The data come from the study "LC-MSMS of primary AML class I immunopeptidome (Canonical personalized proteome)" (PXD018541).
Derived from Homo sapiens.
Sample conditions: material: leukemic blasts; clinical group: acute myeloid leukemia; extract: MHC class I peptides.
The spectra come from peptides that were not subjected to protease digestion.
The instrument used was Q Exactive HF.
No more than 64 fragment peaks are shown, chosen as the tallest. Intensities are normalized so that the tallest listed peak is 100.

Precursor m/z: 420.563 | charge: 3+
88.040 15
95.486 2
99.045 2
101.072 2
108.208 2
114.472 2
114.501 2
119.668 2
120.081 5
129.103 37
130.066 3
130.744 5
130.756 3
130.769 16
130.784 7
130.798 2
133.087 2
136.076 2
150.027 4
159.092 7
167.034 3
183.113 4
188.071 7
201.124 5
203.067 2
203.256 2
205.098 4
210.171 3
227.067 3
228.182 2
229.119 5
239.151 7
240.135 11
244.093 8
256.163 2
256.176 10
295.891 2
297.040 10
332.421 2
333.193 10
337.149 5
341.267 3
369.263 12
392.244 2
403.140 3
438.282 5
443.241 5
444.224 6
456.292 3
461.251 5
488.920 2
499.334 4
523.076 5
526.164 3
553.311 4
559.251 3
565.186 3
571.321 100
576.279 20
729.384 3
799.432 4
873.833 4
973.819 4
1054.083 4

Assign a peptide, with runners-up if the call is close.
RVLSDLDQKW
P(correct): 0.99

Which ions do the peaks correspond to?
  205.098 y1
  333.193 y2
  461.251 y3
  576.279 y4
  256.176 b2
  369.263 b3
  456.292 b4
  571.321 b5
  799.432 b7
  443.241 y3-H2O
  444.224 y3-NH3
  559.251 y4-NH3
  239.151 b2-NH3
  120.081 b2-NH3^2
  438.282 b4-H2O
  553.311 b5-H2O
  228.182 a2
  341.267 a3
  183.113 int LS-H2O
  201.124 int LS
  203.067 int SD
  229.119 int DL
  244.093 int DQ
  88.040 immonium D
  101.072 immonium Q
  159.092 immonium W

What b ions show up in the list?
b2, b3, b4, b5 and b7.

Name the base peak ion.
The signal at m/z 571.321 is annotated b5: the first 5 residues (RVLSD), charge 1+.

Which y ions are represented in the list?
y1, y2, y3 and y4.